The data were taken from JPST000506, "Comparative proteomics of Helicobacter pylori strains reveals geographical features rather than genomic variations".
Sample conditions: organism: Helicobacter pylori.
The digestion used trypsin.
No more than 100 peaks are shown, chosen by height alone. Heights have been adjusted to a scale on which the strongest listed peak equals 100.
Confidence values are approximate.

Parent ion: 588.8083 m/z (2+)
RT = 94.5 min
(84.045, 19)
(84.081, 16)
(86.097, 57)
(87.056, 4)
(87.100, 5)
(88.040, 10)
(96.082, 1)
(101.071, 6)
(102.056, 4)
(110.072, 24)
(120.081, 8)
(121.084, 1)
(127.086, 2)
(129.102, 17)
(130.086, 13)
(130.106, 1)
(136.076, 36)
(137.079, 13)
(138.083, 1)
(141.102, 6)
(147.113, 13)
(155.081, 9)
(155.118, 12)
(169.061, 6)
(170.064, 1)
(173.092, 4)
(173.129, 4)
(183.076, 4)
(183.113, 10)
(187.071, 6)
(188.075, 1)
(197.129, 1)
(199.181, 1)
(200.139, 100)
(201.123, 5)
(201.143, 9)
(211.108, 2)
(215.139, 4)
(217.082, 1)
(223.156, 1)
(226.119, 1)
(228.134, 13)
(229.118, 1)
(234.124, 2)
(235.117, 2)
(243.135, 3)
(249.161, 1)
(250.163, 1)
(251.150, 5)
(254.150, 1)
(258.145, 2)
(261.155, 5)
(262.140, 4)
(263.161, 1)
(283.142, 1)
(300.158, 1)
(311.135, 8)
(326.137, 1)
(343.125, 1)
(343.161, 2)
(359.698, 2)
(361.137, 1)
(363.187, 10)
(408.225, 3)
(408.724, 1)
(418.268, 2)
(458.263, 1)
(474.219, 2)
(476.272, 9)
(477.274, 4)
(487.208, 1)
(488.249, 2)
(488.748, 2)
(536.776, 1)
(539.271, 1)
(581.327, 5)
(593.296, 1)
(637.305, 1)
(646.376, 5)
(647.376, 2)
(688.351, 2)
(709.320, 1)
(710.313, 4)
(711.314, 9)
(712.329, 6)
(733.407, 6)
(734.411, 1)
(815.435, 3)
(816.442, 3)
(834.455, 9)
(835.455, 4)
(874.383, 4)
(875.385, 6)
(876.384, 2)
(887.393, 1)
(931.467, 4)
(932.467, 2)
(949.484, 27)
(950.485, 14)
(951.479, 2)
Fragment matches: y1 = 147.113, y2 = 262.140, y3 = 363.187, y4 = 476.272, y6 = 646.376, y7 = 733.407, y8 = 834.455, y9 = 949.484, b2 = 228.134, b3 = 343.161, y1-H2O = 129.102, y1-NH3 = 130.086, y4-H2O = 458.263, y9-H2O = 931.467, b2-NH3 = 211.108, b3-NH3 = 326.137, a1 = 87.056, a2 = 200.139, int LT-H2O = 197.129, int ID-CO = 201.123, int LT = 215.139, int DT = 217.082, int ID = 229.118, int SGI = 258.145, int DTSG = 361.137, immonium K-NH3 = 84.081, immonium L/I = 86.097, immonium D = 88.040, immonium L/I isotope = 87.100, y1-H2O isotope = 130.106, a2 isotope = 201.143, y4 isotope = 477.274, y6 isotope = 647.376, y7 isotope = 734.411, y8 isotope = 835.455, y9-H2O isotope = 932.467, y9 isotope = 950.485
First choice: NIDTSGILTDK 0.99
PTMs: none
Calculated monoisotopic mass: 1175.6034 Da
Error: -1.1 ppm
Bond coverage: 8 of 10
Precursor neutral mass: 1175.602 Da